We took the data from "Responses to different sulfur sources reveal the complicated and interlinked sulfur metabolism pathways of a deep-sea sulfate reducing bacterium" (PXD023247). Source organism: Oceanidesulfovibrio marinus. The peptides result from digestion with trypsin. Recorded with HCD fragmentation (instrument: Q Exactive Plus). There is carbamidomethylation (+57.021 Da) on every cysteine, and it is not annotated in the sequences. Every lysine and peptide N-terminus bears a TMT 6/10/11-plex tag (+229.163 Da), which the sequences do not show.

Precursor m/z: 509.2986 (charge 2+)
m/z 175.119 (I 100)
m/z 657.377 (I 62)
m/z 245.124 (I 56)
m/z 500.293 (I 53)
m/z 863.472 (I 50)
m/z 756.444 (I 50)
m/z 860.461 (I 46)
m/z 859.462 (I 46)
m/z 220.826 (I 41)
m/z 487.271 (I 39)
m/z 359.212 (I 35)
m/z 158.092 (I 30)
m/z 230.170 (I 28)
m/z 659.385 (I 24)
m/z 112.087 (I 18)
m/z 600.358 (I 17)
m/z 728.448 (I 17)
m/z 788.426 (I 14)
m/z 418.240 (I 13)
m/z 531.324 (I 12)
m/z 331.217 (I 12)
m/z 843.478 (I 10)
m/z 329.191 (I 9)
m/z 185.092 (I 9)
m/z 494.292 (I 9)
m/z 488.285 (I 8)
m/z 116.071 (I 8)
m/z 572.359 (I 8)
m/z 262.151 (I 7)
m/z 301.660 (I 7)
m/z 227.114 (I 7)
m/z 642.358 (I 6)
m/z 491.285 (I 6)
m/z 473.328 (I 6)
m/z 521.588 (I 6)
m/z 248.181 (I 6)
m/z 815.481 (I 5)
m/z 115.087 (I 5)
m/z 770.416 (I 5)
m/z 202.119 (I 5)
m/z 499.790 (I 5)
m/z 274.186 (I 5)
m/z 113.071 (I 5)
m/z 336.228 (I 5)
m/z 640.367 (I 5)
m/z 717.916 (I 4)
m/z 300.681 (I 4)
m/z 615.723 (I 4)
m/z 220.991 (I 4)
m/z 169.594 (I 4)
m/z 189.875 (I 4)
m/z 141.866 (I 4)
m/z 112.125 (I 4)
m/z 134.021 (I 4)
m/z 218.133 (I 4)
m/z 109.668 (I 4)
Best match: EQIGVSR
How sure: near certain
Mods: only the fixed ones | Share of listed intensity explained: 62% | Bond coverage: 6 of 6 | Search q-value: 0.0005 | Neutral mass: 1016.583 Da | Stretches of unproven order: none
Fragment assignments: y1 = 175.119, b4 = 657.377, y2-NH3 = 245.124, precursor-H2O++ = 500.293, b5 = 756.444, b2 = 487.271, b1 = 359.212, y1-NH3 = 158.092, whole tag = 230.170, y6 = 659.385, imm. R-NH3 = 112.087, b3 = 600.358, a5 = 728.448, y4 = 418.240, y5 = 531.324, a1 = 331.217, b6 = 843.478, a3 = 572.359, y2 = 262.151, y6-NH3 = 642.358, a6 = 815.481